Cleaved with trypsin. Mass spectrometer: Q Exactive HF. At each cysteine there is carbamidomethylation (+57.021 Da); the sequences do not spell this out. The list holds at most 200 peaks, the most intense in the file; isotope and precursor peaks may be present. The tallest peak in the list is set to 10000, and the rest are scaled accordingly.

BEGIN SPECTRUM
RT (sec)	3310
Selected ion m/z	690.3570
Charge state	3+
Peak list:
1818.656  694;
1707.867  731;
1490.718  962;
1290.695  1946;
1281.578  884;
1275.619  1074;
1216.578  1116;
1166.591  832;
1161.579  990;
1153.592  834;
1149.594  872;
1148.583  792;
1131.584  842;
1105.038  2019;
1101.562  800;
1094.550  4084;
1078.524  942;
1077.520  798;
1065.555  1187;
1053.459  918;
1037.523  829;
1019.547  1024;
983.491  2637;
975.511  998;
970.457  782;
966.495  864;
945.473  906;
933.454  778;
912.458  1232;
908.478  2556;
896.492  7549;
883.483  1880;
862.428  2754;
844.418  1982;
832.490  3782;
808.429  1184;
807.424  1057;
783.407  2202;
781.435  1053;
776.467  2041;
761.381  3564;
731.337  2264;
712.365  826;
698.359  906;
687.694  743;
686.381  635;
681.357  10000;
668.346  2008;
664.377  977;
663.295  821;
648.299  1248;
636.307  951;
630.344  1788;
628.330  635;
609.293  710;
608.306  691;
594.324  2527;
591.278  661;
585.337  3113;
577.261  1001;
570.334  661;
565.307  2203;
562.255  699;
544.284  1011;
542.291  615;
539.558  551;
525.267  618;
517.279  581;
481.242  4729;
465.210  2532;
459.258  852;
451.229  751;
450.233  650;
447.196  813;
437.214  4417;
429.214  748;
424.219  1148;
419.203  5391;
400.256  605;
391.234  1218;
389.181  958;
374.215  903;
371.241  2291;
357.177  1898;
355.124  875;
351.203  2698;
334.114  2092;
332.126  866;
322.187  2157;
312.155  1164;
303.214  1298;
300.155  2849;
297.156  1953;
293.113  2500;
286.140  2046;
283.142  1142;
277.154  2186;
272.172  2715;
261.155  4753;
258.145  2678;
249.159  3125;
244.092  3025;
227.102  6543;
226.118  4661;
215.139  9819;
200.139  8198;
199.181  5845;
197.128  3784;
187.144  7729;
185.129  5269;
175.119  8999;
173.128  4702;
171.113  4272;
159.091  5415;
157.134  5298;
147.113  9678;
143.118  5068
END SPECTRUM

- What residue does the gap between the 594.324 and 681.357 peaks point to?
  That is a gap of 87.033, so it matches serine (S) (residue mass 87.032).

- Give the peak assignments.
    681.357 y6
  147.113 y1
  200.139 b2
  261.155 y2
  481.242 y4
  1094.550 y10
  761.381 b7
  300.155 internal-DAI
  862.428 b8
  258.145 internal-SIG
  908.478 y8
  594.324 y5
  844.418 b8-H2O
  297.156 b3-H2O
  357.177 internal-ENI
  648.299 b6
  424.219 y3
  1275.619 b12
  577.261 b5
  975.511 b9
  1161.579 b11
  1078.524 y10-NH3 13C
  1037.523 y9
  1077.520 y10-NH3

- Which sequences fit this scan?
  AKDFDAITIGENISIGYNK (very high, 99%)

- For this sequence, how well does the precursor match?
  Theory gives m/z 690.3565; the error is then +0.7 ppm.

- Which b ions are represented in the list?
  b2, b5, b6, b7, b8, b9, b11 and b12.